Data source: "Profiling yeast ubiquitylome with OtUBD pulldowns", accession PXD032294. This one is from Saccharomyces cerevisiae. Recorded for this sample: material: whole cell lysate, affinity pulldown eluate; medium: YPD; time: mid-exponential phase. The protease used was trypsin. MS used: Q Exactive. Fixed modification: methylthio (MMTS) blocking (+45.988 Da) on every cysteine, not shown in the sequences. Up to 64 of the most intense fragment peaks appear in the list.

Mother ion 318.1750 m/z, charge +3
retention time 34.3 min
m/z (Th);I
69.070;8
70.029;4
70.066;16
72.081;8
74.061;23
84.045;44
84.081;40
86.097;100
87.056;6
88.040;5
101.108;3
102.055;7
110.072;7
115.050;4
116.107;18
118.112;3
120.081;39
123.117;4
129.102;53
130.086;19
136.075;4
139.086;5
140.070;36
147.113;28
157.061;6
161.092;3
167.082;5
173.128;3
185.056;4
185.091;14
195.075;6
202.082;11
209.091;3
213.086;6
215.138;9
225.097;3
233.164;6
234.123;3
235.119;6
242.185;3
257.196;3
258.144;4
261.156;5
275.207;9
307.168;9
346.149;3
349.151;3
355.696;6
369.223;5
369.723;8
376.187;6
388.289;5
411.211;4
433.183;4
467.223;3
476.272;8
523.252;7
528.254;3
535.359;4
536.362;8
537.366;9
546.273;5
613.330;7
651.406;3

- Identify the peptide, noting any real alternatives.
  IEPHSLEK
Estimated probability: 0.99

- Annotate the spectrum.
  70.066 -> Imm-P; 74.061 -> y1(2+); 84.045 -> Imm-E-H2O; 84.081 -> Imm-K-NH3; 86.097 -> Imm-L/I; 101.108 -> Imm-K; 102.055 -> Imm-E; 110.072 -> Imm-H; 129.102 -> y1-H2O; 130.086 -> y1-NH3; 147.113 -> y1; 215.138 -> a2; 258.144 -> y2-H2O; 307.168 -> y5(2+); 355.696 -> y6(2+); 411.211 -> y7-H2O(2+); 467.223 -> internal HSLE; 476.272 -> y4; 546.273 -> b5-H2O; 613.330 -> y5

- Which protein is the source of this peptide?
  Putative uncharacterized protein YHR045W (YHR045W, P38775), residues 384 to 391.

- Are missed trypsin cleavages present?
  Missed cleavages: none.

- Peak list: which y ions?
  y1, y4, y5 and y6.